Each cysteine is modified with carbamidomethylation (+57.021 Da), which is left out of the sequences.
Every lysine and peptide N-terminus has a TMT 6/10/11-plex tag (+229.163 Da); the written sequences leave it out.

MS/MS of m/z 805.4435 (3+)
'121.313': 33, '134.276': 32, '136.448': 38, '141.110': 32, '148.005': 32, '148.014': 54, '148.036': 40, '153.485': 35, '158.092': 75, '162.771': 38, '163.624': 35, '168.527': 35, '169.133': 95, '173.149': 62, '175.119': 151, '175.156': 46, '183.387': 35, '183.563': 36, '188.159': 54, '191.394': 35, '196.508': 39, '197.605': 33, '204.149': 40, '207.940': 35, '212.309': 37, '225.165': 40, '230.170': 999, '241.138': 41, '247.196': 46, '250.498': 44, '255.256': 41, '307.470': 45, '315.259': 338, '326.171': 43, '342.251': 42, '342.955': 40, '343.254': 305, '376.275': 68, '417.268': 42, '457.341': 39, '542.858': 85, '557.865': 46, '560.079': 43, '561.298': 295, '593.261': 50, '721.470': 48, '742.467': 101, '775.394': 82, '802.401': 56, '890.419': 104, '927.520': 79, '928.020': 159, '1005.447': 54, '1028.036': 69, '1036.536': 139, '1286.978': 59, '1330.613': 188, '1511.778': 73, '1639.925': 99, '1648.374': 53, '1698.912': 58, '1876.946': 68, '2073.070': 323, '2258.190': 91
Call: LPVSTKPVEDDVDVASER - 90%
Chemical formula: C99[13C]8H178N24[15N]2O36
Calculated monoisotopic mass: 2413.3106 Da
Error: -0.8 ppm
Intensity explained: 57%
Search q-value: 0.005
Source protein: ATP-binding cassette sub-family A member 2 (Abca2, P41234)
Position in protein: 2021-2038
Observed mass: 2413.309 Da
Order not shown by the fragments: P2-K6, P7-E9, V12-D13, V14-E17
Ion assignments: {"y(1)-NH3": 158.09, "y(1)": 175.12, "whole tag": 230.17, "a(1)": 315.26, "internal PVE": 326.17, "b(1)": 343.25, "b(6)++": 542.86, "y(5)": 561.30, "internal PVSTK": 742.47, "y(7)": 775.39, "y(8)": 890.42, "b(13)++": 927.52, "b(13)++ iso1": 928.02, "y(9)": 1005.45, "y(17)++": 1036.54, "y(12)": 1330.61, "b(11)": 1639.93}

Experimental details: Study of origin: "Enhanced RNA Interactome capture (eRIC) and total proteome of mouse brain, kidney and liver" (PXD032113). Species: Mus musculus. Conditions of this sample: strain: C57BL/6J; genotype: wild type. Peptides were produced with trypsin as the protease. Measured on Orbitrap Fusion Lumos.